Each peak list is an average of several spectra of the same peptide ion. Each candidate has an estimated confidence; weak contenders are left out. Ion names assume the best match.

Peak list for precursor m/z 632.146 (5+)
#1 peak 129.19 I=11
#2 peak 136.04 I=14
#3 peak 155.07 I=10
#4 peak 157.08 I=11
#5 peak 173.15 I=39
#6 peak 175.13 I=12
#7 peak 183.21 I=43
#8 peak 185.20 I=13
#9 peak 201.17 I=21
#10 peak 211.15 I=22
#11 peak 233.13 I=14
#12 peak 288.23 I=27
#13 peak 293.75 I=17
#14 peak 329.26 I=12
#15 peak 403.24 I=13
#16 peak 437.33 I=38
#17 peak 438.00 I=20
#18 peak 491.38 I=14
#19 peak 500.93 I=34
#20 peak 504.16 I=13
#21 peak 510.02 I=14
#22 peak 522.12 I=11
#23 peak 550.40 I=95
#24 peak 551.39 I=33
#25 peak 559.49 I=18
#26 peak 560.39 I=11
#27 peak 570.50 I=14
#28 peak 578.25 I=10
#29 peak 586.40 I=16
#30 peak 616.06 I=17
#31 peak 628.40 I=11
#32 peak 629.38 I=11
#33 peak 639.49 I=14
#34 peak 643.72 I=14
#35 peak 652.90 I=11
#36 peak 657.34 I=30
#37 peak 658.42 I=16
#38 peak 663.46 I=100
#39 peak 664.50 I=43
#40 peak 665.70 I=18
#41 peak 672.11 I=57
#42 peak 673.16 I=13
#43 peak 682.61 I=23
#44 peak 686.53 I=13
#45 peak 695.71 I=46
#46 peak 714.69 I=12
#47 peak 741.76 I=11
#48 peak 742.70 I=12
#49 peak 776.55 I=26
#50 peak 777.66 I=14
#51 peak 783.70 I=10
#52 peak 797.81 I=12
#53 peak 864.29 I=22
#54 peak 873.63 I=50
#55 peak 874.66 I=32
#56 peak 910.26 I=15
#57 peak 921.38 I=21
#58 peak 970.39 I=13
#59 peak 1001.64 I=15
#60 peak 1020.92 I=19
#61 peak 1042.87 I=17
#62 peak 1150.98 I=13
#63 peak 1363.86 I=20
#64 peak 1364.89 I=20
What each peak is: 288.23 y2 +RI | 403.24 y3 +D | 550.40 y4 +F | 663.46 y5 +I | 776.55 y6 +I | 873.63 y7 +P | 437.33 y7++ | 1001.64 y9 +GA | 1363.86 y12 +PQH | 682.61 y12++ | 864.29 y15++ +LLH | 970.39 y17++ +VL | 1020.92 y18++ +T | 1150.98 y20++ +PY | 201.17 b2 +LS | 559.49 b10++ | 183.21 b2-H2O | 173.15 a2 | 136.04 immonium Y | 551.39 y4 M+1 | 664.50 y5 M+1 | 777.66 y6 M+1 | 874.66 y7 M+1 | 1364.89 y12 M+1
Assignment: LSPSYTHAPYTVLLLHPQHGAPIIFDRI (0.90)
PTMs: none | Formula: C149H226N38O38 | Monoisotopic mass: 3155.6920 Da | Order not fixed by the main ion series: L1-S2, P3-A8, P9-Y10, V12-L13, L14-H16, P17-H19, G20-A21, R27-I28

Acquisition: The sample comes from Zea mays. The fragmentation method was HCD. Expect fragment mass errors of up to 0.5 m/z.